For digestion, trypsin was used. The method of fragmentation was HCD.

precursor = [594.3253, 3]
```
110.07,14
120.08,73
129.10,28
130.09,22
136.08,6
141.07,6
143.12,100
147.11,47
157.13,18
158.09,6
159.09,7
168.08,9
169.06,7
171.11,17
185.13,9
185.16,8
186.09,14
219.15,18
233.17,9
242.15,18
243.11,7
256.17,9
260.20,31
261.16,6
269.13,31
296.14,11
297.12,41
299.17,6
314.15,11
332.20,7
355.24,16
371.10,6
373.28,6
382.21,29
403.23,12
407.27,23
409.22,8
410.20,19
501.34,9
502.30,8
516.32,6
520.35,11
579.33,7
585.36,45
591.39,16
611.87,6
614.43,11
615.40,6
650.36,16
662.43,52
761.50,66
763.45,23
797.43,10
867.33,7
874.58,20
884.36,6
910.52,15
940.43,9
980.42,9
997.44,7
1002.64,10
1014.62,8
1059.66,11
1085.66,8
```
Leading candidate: GIQMEHATDALIQLIK (99%)
Modified residues: none | Formula: C78H133N21O24S | Precursor error: -0.7 ppm | Explained intensity: 30% | Backbone bonds with an ion: 10 of 15 | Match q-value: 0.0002 | Neutral mass: 1779.954 Da
Fragment assignments: 110.07 [imm H]; 129.10 [y1-H2O]; 130.09 [y1-NH3]; 143.12 [a2]; 147.11 [y1]; 171.11 [b2]; 260.20 [y2]; 299.17 [b3]; 355.24 [internal-LIQ]; 373.28 [y3]; 501.34 [y4]; 611.87 [y11++]; 614.43 [y5]; 1014.62 [y9]; 1085.66 [y10]
Probably mixed in: QGGAIVAALFLK (2+), giving 186.09 [b2]; 243.11 [b3]; 314.15 [b4]; 407.27 [y3]; 520.35 [y4]; 591.39 [y5]; 662.43 [y6]; 761.50 [y7]; 874.58 [y8]; 1002.64 [y10]; 1059.66 [y11]